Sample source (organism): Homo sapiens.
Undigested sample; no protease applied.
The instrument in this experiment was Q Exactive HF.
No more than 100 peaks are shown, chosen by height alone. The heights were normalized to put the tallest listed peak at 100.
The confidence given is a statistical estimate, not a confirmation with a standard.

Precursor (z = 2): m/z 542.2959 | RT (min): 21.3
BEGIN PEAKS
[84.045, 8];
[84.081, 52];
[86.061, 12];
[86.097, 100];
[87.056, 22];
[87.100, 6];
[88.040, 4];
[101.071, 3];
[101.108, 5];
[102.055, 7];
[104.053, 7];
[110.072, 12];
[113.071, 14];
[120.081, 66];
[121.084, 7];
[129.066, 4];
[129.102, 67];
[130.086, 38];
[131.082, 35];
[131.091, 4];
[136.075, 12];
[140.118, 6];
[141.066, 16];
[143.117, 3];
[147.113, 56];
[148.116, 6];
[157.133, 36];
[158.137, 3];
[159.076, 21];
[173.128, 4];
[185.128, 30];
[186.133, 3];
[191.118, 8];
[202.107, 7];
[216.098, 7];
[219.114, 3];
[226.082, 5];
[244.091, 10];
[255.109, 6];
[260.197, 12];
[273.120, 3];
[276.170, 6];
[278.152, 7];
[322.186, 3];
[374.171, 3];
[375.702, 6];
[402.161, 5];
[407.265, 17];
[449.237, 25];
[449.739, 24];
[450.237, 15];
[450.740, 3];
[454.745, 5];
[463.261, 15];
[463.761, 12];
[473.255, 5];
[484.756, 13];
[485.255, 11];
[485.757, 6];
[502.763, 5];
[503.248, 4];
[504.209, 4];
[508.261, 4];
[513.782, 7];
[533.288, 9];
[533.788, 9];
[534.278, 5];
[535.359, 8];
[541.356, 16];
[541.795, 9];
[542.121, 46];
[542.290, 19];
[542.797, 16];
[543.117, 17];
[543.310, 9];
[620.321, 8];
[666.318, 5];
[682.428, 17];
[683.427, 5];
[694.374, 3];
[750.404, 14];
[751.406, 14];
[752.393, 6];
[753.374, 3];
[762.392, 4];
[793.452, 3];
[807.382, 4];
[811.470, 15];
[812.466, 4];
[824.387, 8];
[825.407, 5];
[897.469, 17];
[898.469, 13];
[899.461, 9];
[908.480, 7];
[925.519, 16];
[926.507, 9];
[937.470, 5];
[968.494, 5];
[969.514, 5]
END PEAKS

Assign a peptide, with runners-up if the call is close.
GTNEFKFLK, secure, 99%

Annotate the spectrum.
84.045 immonium E-H2O
84.081 immonium K-NH3
86.097 immonium L/I
87.056 immonium N
87.100 immonium L/I 13C
101.108 immonium K
102.055 immonium E
120.081 immonium F
121.084 immonium F 13C
129.102 y1-H2O
130.086 y1-NH3
131.082 a2
131.091 y1-NH3 13C
141.066 b2-H2O
147.113 y1
148.116 y1 13C
159.076 b2
216.098 internal TN
226.082 internal NE-H2O
244.091 internal NE
255.109 b3-H2O
260.197 y2
273.120 b3
276.170 internal FK
402.161 b4
407.265 y3
454.745 y7-NH3++
463.261 y7++
463.761 y7++ 13C
513.782 y8++
533.288 precursor-H2O++
533.788 precursor-H2O++ 13C
535.359 y4
542.290 precursor++
542.797 precursor++ 13C
682.428 y5
683.427 y5 13C
793.452 y6-H2O
811.470 y6
812.466 y6 13C
824.387 b7
908.480 y7-NH3
925.519 y7
937.470 b8

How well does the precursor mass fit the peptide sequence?
The error is +1.1 ppm, given a calculated m/z of 542.2953.

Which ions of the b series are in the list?
b2, b3, b4, b7 and b8.

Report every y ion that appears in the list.
y1, y2, y3, y4, y5, y6, y7 and y8.

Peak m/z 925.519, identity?
For m/z 925.519, the assignment is y7: the last 7 residues (NEFKFLK), charge 1+.